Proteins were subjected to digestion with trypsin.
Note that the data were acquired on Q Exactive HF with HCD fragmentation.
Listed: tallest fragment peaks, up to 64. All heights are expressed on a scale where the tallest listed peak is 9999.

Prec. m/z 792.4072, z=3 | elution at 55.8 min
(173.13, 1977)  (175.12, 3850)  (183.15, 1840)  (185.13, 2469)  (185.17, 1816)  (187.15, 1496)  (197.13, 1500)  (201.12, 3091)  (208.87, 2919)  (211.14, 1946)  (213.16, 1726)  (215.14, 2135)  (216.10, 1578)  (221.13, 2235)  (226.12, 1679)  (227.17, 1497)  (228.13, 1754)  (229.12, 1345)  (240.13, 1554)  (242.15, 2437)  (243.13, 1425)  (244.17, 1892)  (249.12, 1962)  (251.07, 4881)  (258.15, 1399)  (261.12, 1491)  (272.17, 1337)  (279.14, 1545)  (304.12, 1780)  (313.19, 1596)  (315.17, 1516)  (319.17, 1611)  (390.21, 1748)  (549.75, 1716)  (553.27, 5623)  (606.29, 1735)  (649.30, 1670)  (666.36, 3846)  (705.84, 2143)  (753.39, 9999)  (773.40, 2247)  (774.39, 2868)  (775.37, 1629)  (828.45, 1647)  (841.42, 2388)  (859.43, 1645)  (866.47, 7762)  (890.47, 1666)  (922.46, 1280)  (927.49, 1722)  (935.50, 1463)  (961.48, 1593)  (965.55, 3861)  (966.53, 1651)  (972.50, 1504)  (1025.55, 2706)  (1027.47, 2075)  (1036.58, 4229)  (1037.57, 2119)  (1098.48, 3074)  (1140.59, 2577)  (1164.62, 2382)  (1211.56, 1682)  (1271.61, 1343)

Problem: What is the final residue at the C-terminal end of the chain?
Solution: Arginine, written R.

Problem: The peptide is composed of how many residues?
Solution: Peptide length = 22 residues.

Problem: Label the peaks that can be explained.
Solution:
175.12,y1
216.10,internal-ASG
221.13,a2
249.12,b2
313.19,internal-AIQ
319.17,y3
390.21,y4
553.27,y5
649.30,internal-PAM[+15.9949]YVA
666.36,y6
753.39,y7
866.47,y8
965.55,y9
1027.47,b9
1036.58,y10
1098.48,b10
1164.62,y11
1211.56,b11

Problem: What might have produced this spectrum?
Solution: TFNSPAM[+15.9949]YVAIQAVLSLYASGR (fairly confident, 95%); else TFNSP[+15.9949]AMYVAIQAVLSLYASGR (doubtful, 5%)

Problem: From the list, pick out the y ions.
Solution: y1, y3, y4, y5, y6, y7, y8, y9, y10 and y11.

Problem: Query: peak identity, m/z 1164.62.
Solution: The peak at m/z 1164.62 comes from y11, that is, the last 11 residues (QAVLSLYASGR), charge 1+.

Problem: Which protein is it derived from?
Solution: Actin, cytoplasmic (pdam_00019851, A0A3M6TK64, Pocillopora damicornis), residues 127 to 148 (not unique: other genes encoding it, 3).